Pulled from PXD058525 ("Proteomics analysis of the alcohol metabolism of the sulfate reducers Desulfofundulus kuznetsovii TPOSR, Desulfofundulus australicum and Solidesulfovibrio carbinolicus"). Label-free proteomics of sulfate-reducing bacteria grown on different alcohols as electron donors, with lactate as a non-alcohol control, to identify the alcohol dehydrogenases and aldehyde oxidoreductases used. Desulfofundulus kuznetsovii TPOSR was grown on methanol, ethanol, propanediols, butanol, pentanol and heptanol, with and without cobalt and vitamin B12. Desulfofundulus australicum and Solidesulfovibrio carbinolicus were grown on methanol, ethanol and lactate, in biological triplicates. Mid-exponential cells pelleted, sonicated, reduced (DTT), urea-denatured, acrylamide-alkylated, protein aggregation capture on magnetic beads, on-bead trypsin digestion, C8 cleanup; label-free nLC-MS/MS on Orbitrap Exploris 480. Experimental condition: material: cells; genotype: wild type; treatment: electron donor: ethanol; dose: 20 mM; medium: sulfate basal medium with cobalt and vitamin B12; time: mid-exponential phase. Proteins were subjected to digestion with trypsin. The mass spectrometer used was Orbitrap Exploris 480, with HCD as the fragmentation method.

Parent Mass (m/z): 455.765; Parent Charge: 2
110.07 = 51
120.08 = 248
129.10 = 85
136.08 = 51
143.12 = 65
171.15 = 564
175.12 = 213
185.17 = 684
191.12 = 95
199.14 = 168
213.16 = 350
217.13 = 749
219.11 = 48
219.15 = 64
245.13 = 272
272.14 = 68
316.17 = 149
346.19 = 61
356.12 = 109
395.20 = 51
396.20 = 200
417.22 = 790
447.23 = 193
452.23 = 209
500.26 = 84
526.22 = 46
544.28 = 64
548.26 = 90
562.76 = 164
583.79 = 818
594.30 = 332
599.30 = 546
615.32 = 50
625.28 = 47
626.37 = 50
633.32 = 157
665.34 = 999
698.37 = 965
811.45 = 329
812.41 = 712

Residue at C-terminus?
Arginine [R].

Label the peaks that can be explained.
698.37 [y5], 185.17 [a2], 599.30 [y4], 213.16 [b2], 811.45 [y6], 120.08 [imm F], 175.12 [y1], 452.23 [y3], 272.14 [y2-NH3], 136.08 [imm Y]

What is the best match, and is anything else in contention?
VLVFYNR, 99%

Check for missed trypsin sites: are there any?
No.

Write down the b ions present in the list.
b2.

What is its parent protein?
ABC transporter ATP-binding protein (C3Y92_18820, A0A4P6HUK7, Solidesulfovibrio carbinolicus), residues 455 to 461.

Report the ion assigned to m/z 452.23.
What appears at m/z 452.23 is y3, namely the last 3 residues (YNR), charge 1+.